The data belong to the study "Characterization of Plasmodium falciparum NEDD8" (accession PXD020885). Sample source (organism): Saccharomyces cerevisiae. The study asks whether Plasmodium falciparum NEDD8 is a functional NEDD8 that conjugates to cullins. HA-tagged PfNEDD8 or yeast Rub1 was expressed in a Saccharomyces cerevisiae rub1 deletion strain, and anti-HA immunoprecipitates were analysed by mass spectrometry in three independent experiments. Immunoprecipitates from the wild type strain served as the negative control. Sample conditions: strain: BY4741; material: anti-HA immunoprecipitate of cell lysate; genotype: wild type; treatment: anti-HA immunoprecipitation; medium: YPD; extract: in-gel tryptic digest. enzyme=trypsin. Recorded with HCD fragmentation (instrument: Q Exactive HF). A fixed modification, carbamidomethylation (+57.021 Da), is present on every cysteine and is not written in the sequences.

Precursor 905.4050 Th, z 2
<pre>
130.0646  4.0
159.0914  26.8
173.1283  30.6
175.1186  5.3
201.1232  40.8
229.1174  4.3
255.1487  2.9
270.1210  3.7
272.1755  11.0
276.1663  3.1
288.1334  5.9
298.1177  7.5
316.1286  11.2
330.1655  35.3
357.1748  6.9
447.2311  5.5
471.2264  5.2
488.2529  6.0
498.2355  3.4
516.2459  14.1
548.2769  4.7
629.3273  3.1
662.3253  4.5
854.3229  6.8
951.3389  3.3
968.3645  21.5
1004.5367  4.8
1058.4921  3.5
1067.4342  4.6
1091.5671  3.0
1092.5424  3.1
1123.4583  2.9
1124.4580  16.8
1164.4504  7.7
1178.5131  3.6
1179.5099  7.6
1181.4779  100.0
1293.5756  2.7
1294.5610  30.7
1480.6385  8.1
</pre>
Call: no reliable match
Neutral mass: 1808.795 Da